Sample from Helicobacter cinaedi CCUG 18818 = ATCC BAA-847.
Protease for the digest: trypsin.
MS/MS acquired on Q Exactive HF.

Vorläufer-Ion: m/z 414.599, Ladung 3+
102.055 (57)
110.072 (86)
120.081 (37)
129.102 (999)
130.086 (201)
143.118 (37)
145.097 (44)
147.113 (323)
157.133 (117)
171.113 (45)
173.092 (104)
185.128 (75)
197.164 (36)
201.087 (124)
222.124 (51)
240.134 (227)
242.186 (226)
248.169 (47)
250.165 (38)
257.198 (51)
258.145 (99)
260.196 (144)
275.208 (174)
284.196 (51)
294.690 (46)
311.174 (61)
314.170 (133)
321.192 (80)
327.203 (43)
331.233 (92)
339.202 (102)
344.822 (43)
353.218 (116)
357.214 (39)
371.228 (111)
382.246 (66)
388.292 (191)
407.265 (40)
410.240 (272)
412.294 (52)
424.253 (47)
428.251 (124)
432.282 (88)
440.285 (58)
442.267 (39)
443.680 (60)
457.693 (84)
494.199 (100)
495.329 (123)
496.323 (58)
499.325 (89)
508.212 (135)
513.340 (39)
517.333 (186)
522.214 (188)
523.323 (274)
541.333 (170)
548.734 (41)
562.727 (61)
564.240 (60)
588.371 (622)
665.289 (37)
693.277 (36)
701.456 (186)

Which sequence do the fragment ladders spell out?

Given a precursor m/z of 414.599 and a charge of 3+, the neutral mass equals 1240.775 Da.

Here is the y series, read from the C-terminus and starting from water plus a proton (19.018):
y1 147.113: +128.095 = K
y2 275.208: +128.095 = K
y3 388.292: +113.084 = L/I
y4 517.333: +129.041 = E
y5 588.371: +71.038 = A
y6 701.456: +113.085 = L/I
Intact peptide (MH+) less the final y ion: 540.33 = a stretch that the mass alone does not identify

b fragments, read from the N-terminus, starting with one proton (1.007):
b2 258.145: +257.138 = possibly E + K, or R + T
b3 357.214: +99.069 = V
b4 428.251: +71.037 = A
b5 541.333: +113.082 = L/I

Result: [gap 257.138]VALLAELKK, incomplete where a mass is shown. I and L are not distinguished.

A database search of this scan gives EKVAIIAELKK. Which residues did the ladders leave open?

257.138: EK, 257.138 by calculation
Total: 1240.775 Da calculated, 1240.775 Da from the precursor.

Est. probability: 99%
Ions assigned:
a1: 102.055
y1-H2O: 129.102
y1-NH3: 130.086
internal VA-CO: 143.118
y1: 147.113
internal AI-CO: 157.133
internal VA: 171.113
internal AE-CO: 173.092
internal AI: 185.128
internal AE: 201.087
b2-H2O: 240.134
internal LK: 242.186
y4-H2O++: 250.165
y2-H2O: 257.198
b2: 258.145
y2: 275.208
internal VAI: 284.196
y5++: 294.690
internal IAE: 314.170
b3-H2O: 339.202
internal ELK-H2O: 353.218
b3: 357.214
internal ELK: 371.228
y3: 388.292
b4-H2O: 410.240
internal KVAI: 412.294
b4: 428.251
internal AELK: 442.267
y4-H2O: 499.325
a5: 513.340
y4: 517.333
b5-H2O: 523.323
b5: 541.333
y5: 588.371
y6: 701.456